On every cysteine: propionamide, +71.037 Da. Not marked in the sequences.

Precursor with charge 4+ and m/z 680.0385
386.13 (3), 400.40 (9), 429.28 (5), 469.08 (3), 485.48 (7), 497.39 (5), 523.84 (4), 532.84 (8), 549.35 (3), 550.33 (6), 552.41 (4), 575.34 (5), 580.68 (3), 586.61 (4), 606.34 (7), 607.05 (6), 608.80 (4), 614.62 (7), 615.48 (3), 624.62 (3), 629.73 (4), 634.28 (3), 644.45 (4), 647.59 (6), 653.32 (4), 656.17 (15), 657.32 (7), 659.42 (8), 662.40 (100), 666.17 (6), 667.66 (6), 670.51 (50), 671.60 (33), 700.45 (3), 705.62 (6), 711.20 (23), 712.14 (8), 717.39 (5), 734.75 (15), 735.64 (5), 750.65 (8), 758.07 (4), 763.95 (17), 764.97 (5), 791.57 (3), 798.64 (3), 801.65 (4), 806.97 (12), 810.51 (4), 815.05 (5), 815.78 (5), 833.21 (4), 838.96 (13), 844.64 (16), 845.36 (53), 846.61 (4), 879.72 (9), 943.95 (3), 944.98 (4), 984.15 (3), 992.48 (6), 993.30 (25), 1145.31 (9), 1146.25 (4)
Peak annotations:
429.28: b4
656.17: y16-H2O^3
662.40: y16^3
711.20: y17^3
734.75: y18^3
763.95: y19^3
806.97: y20^3
815.05: y13^2
838.96: y21-H2O^3
844.64: y21^3
879.72: y14^2
992.48: y16^2
1145.31: y19^2
Top candidate: GQNESAFPEEEEGTNEREEQRDH
Probability: 99%
Mods: none | Molecular formula: C108H161N35O48 | Theoretical neutral mass: 2716.1233 Da | Error: +0.6 ppm | From protein: Protein phosphatase 1 regulatory subunit 1C (PPP1R1C, Q8WVI7) | Organism: Homo sapiens | Measured neutral mass: 2716.125 Da

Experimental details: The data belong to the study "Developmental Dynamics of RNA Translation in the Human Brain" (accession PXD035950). Derived from Homo sapiens. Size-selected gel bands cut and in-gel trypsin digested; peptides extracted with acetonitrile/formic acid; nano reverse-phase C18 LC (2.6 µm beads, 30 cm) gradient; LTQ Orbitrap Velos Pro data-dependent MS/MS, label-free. Conditions of this sample: material: neurons. Digestion protease: trypsin. The fragmentation method was CID, and the measurements were made on LTQ Orbitrap Velos. Fragment m/z values are accurate only to about 0.5.